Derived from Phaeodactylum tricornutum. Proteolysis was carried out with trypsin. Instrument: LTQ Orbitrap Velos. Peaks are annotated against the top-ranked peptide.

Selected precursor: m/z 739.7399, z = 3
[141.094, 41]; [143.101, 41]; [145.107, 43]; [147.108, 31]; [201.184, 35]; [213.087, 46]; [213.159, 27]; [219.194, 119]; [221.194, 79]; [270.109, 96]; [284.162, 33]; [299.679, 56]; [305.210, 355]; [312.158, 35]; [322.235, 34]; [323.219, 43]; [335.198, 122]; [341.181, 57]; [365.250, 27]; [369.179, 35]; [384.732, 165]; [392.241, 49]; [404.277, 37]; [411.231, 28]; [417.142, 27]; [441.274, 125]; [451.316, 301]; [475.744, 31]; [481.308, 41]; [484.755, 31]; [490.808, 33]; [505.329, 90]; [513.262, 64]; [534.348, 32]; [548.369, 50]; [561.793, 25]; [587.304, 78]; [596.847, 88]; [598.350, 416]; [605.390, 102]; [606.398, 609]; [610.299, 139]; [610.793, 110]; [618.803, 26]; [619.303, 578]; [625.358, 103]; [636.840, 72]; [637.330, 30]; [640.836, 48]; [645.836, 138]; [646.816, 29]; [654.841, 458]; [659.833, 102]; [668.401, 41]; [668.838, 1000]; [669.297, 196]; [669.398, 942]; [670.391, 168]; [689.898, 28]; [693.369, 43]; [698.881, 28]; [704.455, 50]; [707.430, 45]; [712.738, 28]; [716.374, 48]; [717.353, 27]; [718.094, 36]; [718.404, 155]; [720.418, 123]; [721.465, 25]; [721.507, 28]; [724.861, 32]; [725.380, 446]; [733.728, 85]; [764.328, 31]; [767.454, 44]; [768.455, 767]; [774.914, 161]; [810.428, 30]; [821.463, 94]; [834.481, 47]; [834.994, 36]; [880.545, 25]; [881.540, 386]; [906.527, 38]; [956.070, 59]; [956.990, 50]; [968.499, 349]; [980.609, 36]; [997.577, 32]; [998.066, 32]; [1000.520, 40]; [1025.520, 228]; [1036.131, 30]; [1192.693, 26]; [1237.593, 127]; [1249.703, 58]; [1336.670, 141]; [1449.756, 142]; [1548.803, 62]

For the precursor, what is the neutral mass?
2216.198 Da, the result of (m/z minus 1.00728) times 3.

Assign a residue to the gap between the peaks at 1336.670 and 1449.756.
The two peaks differ by 113.086; this matches leucine or isoleucine (L/I), residue mass 113.084.

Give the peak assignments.
451.316 [y1 +K[iTRAQ8plex]]; 598.350 [y2 +M[Oxidation]]; 299.679 [y2 2+]; 335.198 [y3 2+ +A]; 768.455 [y4 +V]; 384.732 [y4 2+]; 881.540 [y5 +L]; 441.274 [y5 2+]; 980.609 [y6 +V]; 490.808 [y6 2+]; 1192.693 [y8 +PD]; 596.847 [y8 2+]; 1249.703 [y9 +G]; 625.358 [y9 2+]; 698.881 [y10 2+ +M[Oxidation]]; 392.241 [b1 +[iTRAQ8plex]-S]; 505.329 [b2 +L]; 720.418 [b4 +TN]; 821.463 [b5 +T]; 968.499 [b6 +M[Oxidation]]; 1025.520 [b7 +G]; 1237.593 [b9 +PD]; 1336.670 [b10 +V]; 1449.756 [b11 +L]; 605.390 [y3-CH4SO]; 704.455 [y4-CH4SO]; 718.404 [precursor-CH4SO 3+]; 733.728 [precursor-H2O 3+]; 213.087 [int PD]; 213.159 [int VL]; 270.109 [int GPD]; 417.142 [int M[Oxidation]GPD]; 305.210 [intact tag]

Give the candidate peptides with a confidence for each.
[iTRAQ8plex]-SLTNTM[Oxidation]GPDVLVAM[Oxidation]K[iTRAQ8plex] (confidence 99%)

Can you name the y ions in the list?
y1, y2, y3, y4, y5, y6, y8, y9 and y10.

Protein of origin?
Uncharacterized protein (PTTT1_LOCUS260, A0A8J9WZ15), residues 363 to 377.

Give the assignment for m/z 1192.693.
mz=1192.693; ion=y8; description=the last 8 residues (PDVLVAMK), charge 1+